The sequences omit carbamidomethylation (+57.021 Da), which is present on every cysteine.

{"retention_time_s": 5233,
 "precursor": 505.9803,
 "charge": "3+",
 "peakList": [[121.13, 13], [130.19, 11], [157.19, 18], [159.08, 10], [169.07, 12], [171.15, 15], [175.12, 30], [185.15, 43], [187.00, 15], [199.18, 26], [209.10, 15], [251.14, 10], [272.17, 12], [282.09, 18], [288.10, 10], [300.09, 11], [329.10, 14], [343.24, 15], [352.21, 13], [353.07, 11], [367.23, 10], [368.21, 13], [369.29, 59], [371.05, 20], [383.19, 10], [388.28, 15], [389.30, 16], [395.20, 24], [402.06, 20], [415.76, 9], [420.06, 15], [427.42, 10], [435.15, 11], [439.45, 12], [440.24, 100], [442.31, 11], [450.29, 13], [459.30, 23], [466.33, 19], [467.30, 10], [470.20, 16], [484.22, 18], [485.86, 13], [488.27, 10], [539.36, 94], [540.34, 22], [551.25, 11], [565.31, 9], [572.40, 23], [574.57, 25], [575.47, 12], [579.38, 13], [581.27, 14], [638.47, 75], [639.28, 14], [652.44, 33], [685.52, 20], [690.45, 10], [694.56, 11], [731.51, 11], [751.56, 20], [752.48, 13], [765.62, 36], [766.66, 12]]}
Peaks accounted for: y4 (440.24); y5 (539.36); y6 (638.47); y3 (369.29); b2 (185.15); b8 (765.62); b7 (652.44); y1 (175.12); b12^2+ (574.57); y5 13C (540.34); y7 (751.56); b5-H2O (466.33); b5 (484.22); a4 (343.24); y6 13C (639.28); b6 (581.27); y3-NH3 (352.21); b8 13C (766.66); y2 (272.17); b3 (300.09)
Peptide call: IADAIPALIVVAPPR
Reliability: confident
Modifications: none
Matched intensity: 52%
Bond coverage: 12 of 14
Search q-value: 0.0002
Observed mass: 1514.919 Da
Order taken from the database: I1-A2, A4-I5

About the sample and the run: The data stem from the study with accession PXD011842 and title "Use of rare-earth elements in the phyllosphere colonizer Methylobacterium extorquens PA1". Species: Methylorubrum extorquens PA1. Sample details: strain: PA1; material: bacterial cells. Proteolysis was carried out with trypsin. Which instrument and fragmentation? Orbitrap Fusion and HCD. Fragment masses are of low resolution, good to about 0.5 m/z.